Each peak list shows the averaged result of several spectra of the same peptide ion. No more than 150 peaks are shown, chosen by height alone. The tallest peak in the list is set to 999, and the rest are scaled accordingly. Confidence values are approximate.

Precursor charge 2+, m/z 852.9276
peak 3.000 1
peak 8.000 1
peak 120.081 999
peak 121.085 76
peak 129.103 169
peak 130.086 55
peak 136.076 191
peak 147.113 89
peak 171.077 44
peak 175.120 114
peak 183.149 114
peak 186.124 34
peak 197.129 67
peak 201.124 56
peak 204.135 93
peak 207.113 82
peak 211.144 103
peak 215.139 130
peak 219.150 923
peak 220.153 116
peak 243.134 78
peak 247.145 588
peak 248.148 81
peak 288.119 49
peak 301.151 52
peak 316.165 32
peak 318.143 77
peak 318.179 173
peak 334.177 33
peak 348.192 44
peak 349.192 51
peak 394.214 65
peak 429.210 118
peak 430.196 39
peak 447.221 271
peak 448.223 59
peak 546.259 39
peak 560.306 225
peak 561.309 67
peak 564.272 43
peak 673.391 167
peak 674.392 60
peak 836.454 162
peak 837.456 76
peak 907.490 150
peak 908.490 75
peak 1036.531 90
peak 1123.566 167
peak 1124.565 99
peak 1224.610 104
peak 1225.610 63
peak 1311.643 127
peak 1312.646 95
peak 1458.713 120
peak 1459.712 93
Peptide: FVFSTSEAYLIENGK (0.99)
Elemental formula: C79H117N17O25
Matched intensity: 89%
Backbone bonds with an ion: 13 of 14
From protein: Metalloprotease TldD (tldD, P0AGG8)
Protein positions: 403-417
Order not fixed by the main ion series: F1-V2
Annotated peaks: F immonium (120.081); F immonium+i (121.085); y1-H2O (129.103); y1-NH3 (130.086); Y immonium (136.076); y1 (147.113); y2-H2O (186.124); y2 (204.135); int IE-CO (215.139); a2 (219.150); a2+i (220.153); int IE (243.134); b2 (247.145); b2+i (248.148); int SEA (288.119); y3-NH3 (301.151); int VFS-H2O (316.165); y3 (318.179); int VFS (334.177); int AYL (348.192); b3 (394.214); y4-H2O (429.210); y4-NH3 (430.196); y4 (447.221); y4+i (448.223); y5 (560.306); y5+i (561.309); y6 (673.391); y6+i (674.392); y7 (836.454); y7+i (837.456); y8 (907.490); y8+i (908.490); y9 (1036.531); y10 (1123.566); y10+i (1124.565); y11 (1224.610); y11+i (1225.610); y12 (1311.643); y12+i (1312.646); y13 (1458.713); y13+i (1459.712)

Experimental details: The sample was taken from Escherichia coli. Fragmentation: HCD.